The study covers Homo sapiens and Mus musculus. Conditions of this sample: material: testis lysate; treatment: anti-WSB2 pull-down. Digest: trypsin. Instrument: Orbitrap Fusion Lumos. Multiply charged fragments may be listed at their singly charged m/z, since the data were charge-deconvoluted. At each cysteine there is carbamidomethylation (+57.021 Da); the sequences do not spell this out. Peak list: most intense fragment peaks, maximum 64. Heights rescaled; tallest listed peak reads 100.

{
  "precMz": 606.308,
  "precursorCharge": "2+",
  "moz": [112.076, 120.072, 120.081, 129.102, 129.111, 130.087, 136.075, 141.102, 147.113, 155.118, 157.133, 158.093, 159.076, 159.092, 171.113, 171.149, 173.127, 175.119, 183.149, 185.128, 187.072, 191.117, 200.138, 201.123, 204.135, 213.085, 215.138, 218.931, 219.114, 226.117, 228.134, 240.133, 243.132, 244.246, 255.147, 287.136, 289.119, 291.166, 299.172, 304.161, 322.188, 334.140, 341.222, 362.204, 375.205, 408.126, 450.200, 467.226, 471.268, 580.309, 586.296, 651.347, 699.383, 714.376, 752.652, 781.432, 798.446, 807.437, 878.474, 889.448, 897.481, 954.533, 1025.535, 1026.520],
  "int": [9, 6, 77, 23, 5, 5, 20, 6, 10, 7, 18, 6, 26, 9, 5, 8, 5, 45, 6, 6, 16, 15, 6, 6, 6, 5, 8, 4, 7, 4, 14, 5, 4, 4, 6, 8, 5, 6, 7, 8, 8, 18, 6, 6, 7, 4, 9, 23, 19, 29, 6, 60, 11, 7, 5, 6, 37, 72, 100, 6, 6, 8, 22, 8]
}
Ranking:
1. DAFAK(fo)AIYER (prob. 90%)
Mods: formylation on K5
Molecular formula: C55H82N14O17
Matched intensity: 67%
Bond coverage: 8 of 9
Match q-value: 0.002
Precursor neutral mass: 1210.601 Da
Stretches of unproven order: D1-A2
Peak labels: 878.474 (y7), 120.081 (imm. F), 807.437 (y6), 651.347 (y5), 175.119 (y1), 580.309 (y4), 159.076 (a2), 467.226 (y3), 1025.535 (y8), 136.075 (imm. Y), 334.140 (b3), 157.133 (AI-CO internal), 187.072 (b2), 191.117 (AF-CO internal), 228.134 (AK(fo) internal), 450.200 (y3-NH3), 287.136 (y2-NH3), 304.161 (y2), 299.172 (AK(fo)A internal), 375.205 (FAK(fo) internal), 219.114 (AF internal), 185.128 (AI internal), 158.093 (y1-NH3), 200.138 (AK(fo)-CO internal)